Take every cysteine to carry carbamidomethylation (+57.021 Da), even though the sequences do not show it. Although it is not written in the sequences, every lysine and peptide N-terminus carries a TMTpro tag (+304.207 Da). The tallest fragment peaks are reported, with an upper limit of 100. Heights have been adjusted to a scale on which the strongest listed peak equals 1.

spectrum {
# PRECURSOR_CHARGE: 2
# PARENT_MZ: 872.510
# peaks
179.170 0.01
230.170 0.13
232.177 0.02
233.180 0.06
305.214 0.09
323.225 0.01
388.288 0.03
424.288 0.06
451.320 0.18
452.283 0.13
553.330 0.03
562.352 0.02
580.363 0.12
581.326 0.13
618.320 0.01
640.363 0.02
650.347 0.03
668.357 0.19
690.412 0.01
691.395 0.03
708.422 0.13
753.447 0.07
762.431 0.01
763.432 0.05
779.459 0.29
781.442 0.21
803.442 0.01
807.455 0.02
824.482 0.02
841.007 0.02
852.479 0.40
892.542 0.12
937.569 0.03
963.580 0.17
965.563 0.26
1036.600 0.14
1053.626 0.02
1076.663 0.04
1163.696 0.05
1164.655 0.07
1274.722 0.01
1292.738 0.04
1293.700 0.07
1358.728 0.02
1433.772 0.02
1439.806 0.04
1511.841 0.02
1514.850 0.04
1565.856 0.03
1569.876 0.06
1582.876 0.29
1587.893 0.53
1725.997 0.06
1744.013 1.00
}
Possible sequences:
1. FESIAIAQEK | 99%
Mods: only the fixed ones | Monoisotopic mass: 1743.0064 Da | Share of listed intensity explained: 74% | Backbone bonds with an ion: 9 of 9 | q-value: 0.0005 | Protein: Transmembrane protein 65 (TMEM65, A0A9F5IYZ3) | Organism: Python bivittatus | Neutral mass: 1743.005 Da | Residues the ladder does not order: none
Fragment matches:
305.21,intact tag
424.29,a1
451.32,y1
452.28,b1
553.33,a2
562.35,y2-H2O
580.36,y2
581.33,b2
640.36,a3
650.35,b3-H2O
668.36,b3
690.41,y3-H2O
691.40,y3-NH3
708.42,y3
753.45,a4
762.43,y4-NH3
763.43,b4-H2O
779.46,y4
781.44,b4
824.48,a5
852.48,b5
892.54,y5
937.57,a6
963.58,y6
965.56,b6
1036.60,b7
1076.66,y7
1163.70,y8
1164.66,b8
1274.72,y9-H2O
1292.74,y9
1293.70,b9
1744.01,precursor

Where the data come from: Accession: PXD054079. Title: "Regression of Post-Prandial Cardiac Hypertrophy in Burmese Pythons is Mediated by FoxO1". The sample material stems from Python bivittatus. Experimental condition: material: heart ventricle tissue; mixed: pooled feeding timepoints (TMT multiplex). Proteins were digested with trypsin. The spectra were recorded on Q Exactive HF-X. Fragment peaks have been charge-reduced to 1+ wherever their charge could be determined.